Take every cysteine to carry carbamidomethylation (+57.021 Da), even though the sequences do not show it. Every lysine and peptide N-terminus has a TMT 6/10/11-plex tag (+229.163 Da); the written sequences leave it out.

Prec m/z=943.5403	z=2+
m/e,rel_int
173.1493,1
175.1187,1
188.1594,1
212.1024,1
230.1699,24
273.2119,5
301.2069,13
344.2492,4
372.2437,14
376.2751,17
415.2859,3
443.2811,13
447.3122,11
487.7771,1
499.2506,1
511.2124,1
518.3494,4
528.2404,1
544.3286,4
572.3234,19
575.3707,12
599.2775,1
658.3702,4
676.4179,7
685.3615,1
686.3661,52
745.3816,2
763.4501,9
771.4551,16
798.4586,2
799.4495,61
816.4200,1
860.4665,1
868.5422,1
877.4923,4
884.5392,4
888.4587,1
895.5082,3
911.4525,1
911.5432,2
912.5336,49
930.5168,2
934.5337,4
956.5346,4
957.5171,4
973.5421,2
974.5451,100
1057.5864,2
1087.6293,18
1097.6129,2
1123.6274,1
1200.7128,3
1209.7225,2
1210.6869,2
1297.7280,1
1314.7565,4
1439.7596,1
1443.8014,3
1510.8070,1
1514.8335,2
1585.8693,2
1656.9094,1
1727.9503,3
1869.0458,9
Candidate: AAAENIIPNSTGAAK
Match confidence: high
Molecular formula: C76[13C]8H142N20[15N]2O26 | Intensity explained: 92% | Backbone bonds with an ion: 14 of 14 | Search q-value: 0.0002 | Neutral mass: 1885.066 Da | Order taken from the database: none
Ion assignments: y1 (376.28) | y2 (447.31) | y3 (518.35) | y4 (575.37) | y5 (676.42) | y6 (763.45) | y7 (877.49) | y8 (974.55) | y8²⁺ (487.78) | y9 (1087.63) | y10 (1200.71) | y11 (1314.76) | y12 (1443.80) | y13 (1514.83) | y14 (1585.87) | b1 (301.21) | b2 (372.24) | b3 (443.28) | b4 (572.32) | b5 (686.37) | b6 (799.45) | b7 (912.53) | b9 (1123.63) | b13 (1439.76) | b14 (1510.81) | y7-NH3 (860.47) | y8-H2O (956.53) | y8-NH3 (957.52) | y11-NH3 (1297.73) | b7-NH3 (895.51) | a1 (273.21) | a2 (344.25) | a3 (415.29) | a4 (544.33) | a5 (658.37) | a6 (771.46) | a7 (884.54) | prec-H2O²⁺ (934.53) | internal PN (212.10) | internal PNSTGA (528.24) | cleaved tag (230.17)

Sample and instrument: Source species: Staphylococcus aureus. Experimental condition: tmt mix: ticagrelor doses and temperatures (2D thermal proteome profiling). Digestion was done with trypsin. The spectra were recorded on Q Exactive.